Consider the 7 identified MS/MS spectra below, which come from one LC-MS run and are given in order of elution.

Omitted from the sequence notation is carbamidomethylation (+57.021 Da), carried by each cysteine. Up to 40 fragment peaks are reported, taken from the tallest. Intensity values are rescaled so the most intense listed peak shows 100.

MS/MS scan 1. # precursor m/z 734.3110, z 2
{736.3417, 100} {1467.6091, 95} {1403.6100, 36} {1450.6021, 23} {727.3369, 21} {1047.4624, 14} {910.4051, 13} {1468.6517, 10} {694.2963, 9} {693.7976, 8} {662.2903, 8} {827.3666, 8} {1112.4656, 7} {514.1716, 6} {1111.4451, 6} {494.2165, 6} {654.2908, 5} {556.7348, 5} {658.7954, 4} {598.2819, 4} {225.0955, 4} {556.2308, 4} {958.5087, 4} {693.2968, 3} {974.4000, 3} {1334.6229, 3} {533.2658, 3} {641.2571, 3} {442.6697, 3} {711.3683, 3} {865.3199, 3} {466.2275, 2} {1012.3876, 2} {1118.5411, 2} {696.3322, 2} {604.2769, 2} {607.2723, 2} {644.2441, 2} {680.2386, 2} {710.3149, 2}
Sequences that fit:
1. CPVHM(+15.99)MYQETR (confidence 0.90)
Protein: Antithrombin-III (serpinc1, A0A8D0D527)
Residues whose order the peaks leave open: P2-V3, Q8-R11
Assigned peaks: b4 (494.2165) | y4 (533.2658) | y8^2+ (556.2308) | y8^2+ isotope (556.7348) | b5 (641.2571) | y10^2+ (654.2908) | y5 (696.3322) | y6 (827.3666) | y7-CH4SO (910.4051) | y7 (974.4000) | y8-CH4SO (1047.4624) | y8 (1111.4451) | precursor (1467.6091)

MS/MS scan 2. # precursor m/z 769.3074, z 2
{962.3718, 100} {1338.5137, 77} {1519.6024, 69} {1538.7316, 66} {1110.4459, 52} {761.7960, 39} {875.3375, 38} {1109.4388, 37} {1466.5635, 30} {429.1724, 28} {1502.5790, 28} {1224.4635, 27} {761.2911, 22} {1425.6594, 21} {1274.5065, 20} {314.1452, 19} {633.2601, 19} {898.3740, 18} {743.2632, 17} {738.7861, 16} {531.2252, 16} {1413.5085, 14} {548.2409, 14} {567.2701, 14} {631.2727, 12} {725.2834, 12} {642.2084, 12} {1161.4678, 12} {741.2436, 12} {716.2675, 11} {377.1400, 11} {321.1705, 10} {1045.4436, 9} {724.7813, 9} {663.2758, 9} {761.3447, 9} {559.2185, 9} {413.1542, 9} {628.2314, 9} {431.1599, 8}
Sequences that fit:
1. AQNDFSDEM(+15.99)YSSK (confidence 0.99)
Protein: Complement component C7 (c7a, A0A8C9X028)
Residues whose order the peaks leave open: D7-E8, M9-Y10, S11-K13
Assigned peaks: b3 (314.1452) | y3 (321.1705) | b4 (429.1724) | b5-NH3 (559.2185) | y5-CH4SO (567.2701) | y5 (631.2727) | b6 (663.2758) | y12-H2O^2+ (724.7813) | y12-NH3^2+ (725.2834) | y7 (875.3375) | y8-CH4SO (898.3740) | y8 (962.3718) | y9-CH4SO (1045.4436) | y9 (1109.4388) | y10 (1224.4635) | y11-CH4SO (1274.5065) | y11 (1338.5137) | y12 (1466.5635)

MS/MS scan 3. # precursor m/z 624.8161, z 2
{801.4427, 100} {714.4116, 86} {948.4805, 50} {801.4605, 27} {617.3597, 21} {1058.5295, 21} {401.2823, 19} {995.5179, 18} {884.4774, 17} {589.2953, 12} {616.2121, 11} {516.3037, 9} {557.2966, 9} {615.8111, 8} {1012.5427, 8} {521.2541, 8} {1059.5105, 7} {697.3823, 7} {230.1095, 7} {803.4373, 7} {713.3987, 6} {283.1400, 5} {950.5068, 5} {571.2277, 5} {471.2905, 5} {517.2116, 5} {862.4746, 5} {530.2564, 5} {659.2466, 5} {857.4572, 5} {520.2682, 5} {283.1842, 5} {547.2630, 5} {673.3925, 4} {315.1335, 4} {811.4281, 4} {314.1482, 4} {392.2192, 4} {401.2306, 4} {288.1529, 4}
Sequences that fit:
1. ATQM(+15.99)SPTDILR (confidence 0.99)
Protein: Metalloendopeptidase (A0A7U3NFE7)
Residues whose order the peaks leave open: T2-Q3, T7-D8, I9-R11
Assigned peaks: b3-H2O (283.1400) | y7-H2O^2+ (392.2192) | y7^2+ (401.2306) | y3 (401.2823) | b5-H2O (517.2116) | y9-NH3^2+ (530.2564) | y10-CH4SO^2+ (557.2966) | y10^2+ (589.2953) | precursor-H2O^2+ (615.8111) | y5 (617.3597) | y6-NH3 (697.3823) | y6 (714.4116) | y7 (801.4427) | y8-CH4SO (884.4774) | y8 (948.4805) | y9-CH4SO (1012.5427) | y9-H2O (1058.5295) | y9-NH3 (1059.5105)

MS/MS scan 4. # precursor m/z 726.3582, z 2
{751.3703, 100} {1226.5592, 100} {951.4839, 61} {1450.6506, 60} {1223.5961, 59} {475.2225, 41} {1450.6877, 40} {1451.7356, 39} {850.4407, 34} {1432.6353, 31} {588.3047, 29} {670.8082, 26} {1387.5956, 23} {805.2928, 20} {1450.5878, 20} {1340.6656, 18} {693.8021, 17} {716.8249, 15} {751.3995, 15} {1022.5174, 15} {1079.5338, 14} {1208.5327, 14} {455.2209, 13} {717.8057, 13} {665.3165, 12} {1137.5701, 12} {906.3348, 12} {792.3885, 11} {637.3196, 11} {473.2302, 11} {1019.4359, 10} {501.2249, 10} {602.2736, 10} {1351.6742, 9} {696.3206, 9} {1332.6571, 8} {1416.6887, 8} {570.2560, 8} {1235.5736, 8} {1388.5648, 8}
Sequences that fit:
1. EVSGGATVYLGQDR (confidence 0.99)
Protein: Sex hormone-binding globulin (shbg, A0A8C9ZC22)
Residues whose order the peaks leave open: E1-V2, S3-G4, G11-R14
Assigned peaks: a6 (473.2302) | y4 (475.2225) | b6 (501.2249) | y5 (588.3047) | b7 (602.2736) | y6 (751.3703) | y7 (850.4407) | y8 (951.4839) | y9 (1022.5174) | y10 (1079.5338) | y12 (1223.5961)

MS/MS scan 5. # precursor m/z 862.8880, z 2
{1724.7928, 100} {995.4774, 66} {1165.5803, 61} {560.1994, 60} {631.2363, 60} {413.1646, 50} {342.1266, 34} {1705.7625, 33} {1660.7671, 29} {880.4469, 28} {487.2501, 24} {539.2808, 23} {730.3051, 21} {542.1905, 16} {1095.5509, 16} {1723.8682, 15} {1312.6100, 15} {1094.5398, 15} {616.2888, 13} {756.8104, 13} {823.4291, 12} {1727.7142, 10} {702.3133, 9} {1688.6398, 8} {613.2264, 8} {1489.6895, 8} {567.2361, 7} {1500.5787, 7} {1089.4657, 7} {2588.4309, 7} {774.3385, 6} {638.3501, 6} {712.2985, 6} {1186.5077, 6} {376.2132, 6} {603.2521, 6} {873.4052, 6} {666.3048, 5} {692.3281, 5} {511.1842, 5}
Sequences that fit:
1. VLFEM(+15.99)SEEGAEPQDK (confidence 0.90)
Protein: Angiotensinogen (agt, A0A8D0DFR4)
Residues whose order the peaks leave open: V1-L2, F3-M5, S6-A10, P12-K15
Assigned peaks: y4 (487.2501) | y5 (616.2888) | y13^2+ (756.8104) | y10 (1089.4657)

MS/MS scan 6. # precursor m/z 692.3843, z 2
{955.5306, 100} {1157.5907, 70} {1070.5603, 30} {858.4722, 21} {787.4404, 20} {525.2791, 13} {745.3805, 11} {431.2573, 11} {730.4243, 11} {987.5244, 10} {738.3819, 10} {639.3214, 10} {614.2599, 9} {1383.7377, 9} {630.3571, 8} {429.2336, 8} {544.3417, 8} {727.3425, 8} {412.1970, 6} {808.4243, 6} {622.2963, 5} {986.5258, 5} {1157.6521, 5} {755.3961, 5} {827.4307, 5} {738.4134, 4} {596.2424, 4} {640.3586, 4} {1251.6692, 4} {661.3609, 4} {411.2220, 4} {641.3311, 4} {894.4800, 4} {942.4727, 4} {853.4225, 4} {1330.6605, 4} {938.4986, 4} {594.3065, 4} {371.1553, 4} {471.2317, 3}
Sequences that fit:
1. IISDPAGWLNVAK (confidence 0.99)
Protein: Cadherin-1 (LOC116047882, A0A8C9XD45)
Residues whose order the peaks leave open: N10-K13
Assigned peaks: int. SDPA (371.1553) | b4-H2O (411.2220) | int. PAGW (412.1970) | b4 (429.2336) | y4 (431.2573) | int. GWLN (471.2317) | int. PAGWL (525.2791) | y5 (544.3417) | int. PAGWLN (639.3214) | y6 (730.4243) | y7 (787.4404) | y8 (858.4722) | y9-NH3 (938.4986) | y9 (955.5306) | y10 (1070.5603) | y11 (1157.5907)

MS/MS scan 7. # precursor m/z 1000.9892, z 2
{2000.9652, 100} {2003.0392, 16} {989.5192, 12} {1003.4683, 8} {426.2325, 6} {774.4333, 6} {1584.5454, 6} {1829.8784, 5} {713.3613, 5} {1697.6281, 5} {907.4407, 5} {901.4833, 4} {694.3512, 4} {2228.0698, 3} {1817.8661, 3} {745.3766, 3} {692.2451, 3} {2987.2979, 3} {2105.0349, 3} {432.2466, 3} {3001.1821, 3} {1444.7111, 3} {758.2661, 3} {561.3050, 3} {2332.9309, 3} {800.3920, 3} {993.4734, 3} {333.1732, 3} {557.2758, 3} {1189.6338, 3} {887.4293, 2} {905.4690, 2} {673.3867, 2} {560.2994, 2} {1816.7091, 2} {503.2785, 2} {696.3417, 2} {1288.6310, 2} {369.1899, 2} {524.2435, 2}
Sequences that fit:
1. SPLQMGVSSSGLYGLSFDR (confidence 0.90)
Protein: Uncharacterized protein (A0A8C9XQK7)
Residues whose order the peaks leave open: S1-Q4, G6-V7, S10-Y13, G14-L15, S16-R19
Assigned peaks: b4 (426.2325) | y4 (524.2435) | b5 (557.2758) | y6 (694.3512) | b7-NH3 (696.3417) | b7 (713.3613) | b8 (800.3920) | b9 (887.4293) | y12 (1288.6310) | y14 (1444.7111) | precursor (2000.9652)

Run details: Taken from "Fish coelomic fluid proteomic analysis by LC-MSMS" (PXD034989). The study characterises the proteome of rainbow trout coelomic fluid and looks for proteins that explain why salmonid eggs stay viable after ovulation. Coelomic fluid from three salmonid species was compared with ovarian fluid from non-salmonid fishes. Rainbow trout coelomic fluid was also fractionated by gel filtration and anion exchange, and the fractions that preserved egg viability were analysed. Proteolysis: trypsin. Which instrument? timsTOF Pro.